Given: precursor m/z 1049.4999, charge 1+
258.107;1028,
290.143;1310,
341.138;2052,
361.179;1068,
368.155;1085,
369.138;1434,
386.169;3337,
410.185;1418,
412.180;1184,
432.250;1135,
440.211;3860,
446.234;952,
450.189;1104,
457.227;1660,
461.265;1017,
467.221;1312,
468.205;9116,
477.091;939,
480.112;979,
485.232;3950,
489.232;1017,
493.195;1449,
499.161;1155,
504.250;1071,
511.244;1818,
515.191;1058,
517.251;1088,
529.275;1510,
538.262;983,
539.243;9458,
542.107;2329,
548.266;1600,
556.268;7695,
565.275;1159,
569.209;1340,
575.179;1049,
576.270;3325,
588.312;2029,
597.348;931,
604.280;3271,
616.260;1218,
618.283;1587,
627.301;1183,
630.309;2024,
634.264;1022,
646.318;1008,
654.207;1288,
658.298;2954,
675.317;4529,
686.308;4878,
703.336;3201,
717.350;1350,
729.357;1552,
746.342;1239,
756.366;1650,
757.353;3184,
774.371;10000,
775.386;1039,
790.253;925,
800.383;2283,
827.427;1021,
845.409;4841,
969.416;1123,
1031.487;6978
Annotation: 258.107 -> b_2; 290.143 -> internal-AFA; 361.179 -> internal-AFAA; 467.221 -> b_5-18; 468.205 -> b_5-17; 485.232 -> b_5; 538.262 -> b_6-18; 539.243 -> b_6-17; 556.268 -> b_6; 565.275 -> y_5; 686.308 -> b_7-17; 703.336 -> b_7; 756.366 -> b_8-18; 757.353 -> b_8-17; 774.371 -> b_8; 775.386 -> b_8 M+1; 845.409 -> b_9; 1031.487 -> parent-18
Peptide call: QEGAVAFAAW (99%)
Modified residues: none
Molecular formula: C49H68N12O14
Monoisotopic mass: 1048.4978 Da
Bond coverage: 6 of 9
Source protein: Tapasin (TAPBP, O15533)
Position in protein: 232-241
Measured neutral mass: 1048.493 Da
Order not fixed by the main ion series: Q1-E2, G3-V5

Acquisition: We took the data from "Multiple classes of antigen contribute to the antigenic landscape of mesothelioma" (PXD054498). Sample species: Homo sapiens. The peptides under study were measured in the absence of a protease digestion step. The instrument in this experiment was Bruker Daltonics timsTOF series.